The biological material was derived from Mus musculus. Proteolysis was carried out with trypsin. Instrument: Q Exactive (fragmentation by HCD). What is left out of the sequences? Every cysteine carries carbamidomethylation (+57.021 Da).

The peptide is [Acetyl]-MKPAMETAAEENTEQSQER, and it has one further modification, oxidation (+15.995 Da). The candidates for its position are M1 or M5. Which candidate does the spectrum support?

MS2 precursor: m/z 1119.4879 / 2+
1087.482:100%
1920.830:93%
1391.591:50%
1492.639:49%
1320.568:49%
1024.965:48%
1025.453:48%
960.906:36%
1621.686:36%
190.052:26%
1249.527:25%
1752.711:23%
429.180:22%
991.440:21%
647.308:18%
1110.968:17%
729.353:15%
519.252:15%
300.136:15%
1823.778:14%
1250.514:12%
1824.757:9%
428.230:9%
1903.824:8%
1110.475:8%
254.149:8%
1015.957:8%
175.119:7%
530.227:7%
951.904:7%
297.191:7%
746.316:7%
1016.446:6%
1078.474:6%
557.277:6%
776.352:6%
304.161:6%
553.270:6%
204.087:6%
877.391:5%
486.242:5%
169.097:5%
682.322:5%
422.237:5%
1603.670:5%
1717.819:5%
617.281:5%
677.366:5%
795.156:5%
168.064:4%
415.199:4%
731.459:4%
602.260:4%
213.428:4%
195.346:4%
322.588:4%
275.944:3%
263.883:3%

M1 is the site: [Acetyl]-M[Oxidation]KPAMETAAEENTEQSQER. Looking at y17^2 at 960.906, y18^2 at 1024.965 and y17 at 1920.830, the match is with M1, not with M5.

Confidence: 99%
Assignments: 175.119: y1 | 304.161: y2 | 519.252: y4 | 647.308: y5 | 776.352: y6 | 877.391: y7 | 991.440: y8 | 1249.527: y10 | 1320.568: y11 | 1391.591: y12 | 1492.639: y13 | 1621.686: y14 | 1752.711: y15 | 1823.778: y16 | 1920.830: y17 | 960.906: y17^2 | 1024.965: y18^2 | 190.052: b1 | 415.199: b3 | 486.242: b4 | 617.281: b5 | 746.316: b6 | 1603.670: y14-H2O | 1903.824: y17-NH3 | 951.904: y17-H2O^2 | 1015.957: y18-H2O^2 | 1016.446: y18-NH3^2 | 254.149: b2-CH4SO | 300.136: b2-H2O | 422.237: b4-CH4SO | 682.322: b6-CH4SO | 1087.482: precursor-CH4SO^2 | 1110.475: precursor-H2O^2 | 1110.968: precursor-NH3^2 | 169.097: int(PA) | 297.191: int(KPA) | 428.230: int(KPAM) | 429.180: int(PAME) | 530.227: int(PAMET)